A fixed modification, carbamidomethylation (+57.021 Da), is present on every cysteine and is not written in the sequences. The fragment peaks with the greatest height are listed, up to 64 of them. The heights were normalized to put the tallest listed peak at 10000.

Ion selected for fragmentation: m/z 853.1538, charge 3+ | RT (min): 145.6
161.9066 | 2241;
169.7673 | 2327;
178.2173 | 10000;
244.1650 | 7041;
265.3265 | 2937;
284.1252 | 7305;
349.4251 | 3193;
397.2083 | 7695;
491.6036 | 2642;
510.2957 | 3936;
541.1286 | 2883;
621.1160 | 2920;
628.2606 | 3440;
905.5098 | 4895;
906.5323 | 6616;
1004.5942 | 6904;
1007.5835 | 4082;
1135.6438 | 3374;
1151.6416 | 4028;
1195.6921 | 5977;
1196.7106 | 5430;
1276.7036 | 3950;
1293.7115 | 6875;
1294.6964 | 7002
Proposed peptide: HPSLIPLFVFIGTGATGATLYLLR (confidence 90%)
Formula: C123H193N29O30 | Calculated mass: 2556.4468 Da | Precursor mass error: -2.8 ppm | Share of listed intensity explained: 35% | Cleavages seen: 7 of 23 | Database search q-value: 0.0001 | Protein: Cytochrome c oxidase subunit NDUFA4 (NDUFA4, O00483) | Position in protein: 12-35 | Observed mass: 2556.440 Da | Stretches of unproven order: H1-F8, G12-T13, G14-A15, G17-R24
What each peak is: [(906.5323, "y8"), (1007.5835, "y9 +T"), (1135.6438, "y11 +GA"), (1293.7115, "y13 +GT"), (905.5098, "b8"), (1004.5942, "b9 +V"), (1151.6416, "b10 +F"), (1276.7036, "y13-NH3")]

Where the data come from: The sample material stems from Homo sapiens. Experimental condition: material: retinal pigment epithelium, organelle-enriched fraction; clinical group: no AMD (Minnesota Grading System stage 1). Proteolysis: trypsin. Mass spectrometer: Orbitrap Fusion Lumos.